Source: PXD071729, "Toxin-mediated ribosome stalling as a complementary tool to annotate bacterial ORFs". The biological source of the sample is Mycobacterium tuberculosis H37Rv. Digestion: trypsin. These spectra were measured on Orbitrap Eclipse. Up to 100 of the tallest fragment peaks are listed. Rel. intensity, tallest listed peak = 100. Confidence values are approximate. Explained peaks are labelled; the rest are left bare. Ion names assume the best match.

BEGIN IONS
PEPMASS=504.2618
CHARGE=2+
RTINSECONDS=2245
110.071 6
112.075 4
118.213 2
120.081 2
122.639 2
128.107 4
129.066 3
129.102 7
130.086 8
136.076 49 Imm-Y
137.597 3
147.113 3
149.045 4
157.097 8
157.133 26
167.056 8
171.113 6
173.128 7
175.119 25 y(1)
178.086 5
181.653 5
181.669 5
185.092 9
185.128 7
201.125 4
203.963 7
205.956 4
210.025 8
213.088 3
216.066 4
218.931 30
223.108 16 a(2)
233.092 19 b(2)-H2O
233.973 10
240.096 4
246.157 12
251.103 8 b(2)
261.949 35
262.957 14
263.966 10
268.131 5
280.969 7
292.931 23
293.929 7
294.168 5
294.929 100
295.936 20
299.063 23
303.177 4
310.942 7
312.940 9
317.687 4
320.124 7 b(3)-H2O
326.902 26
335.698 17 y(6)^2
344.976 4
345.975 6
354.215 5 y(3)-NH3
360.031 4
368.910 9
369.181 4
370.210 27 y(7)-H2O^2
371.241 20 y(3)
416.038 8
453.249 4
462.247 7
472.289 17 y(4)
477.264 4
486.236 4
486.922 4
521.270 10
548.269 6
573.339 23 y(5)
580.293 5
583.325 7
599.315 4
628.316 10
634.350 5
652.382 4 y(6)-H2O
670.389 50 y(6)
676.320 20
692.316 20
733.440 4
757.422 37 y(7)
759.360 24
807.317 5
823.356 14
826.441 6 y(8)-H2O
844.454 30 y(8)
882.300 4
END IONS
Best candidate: YSSPTTPVR, probability 99%
PTMs: none
Error: +0.7 ppm
Protein match: histidine kinase (Rv3365c, Q93IG6)
Position in protein: 538-546
Residues the ladder does not order: P7-V8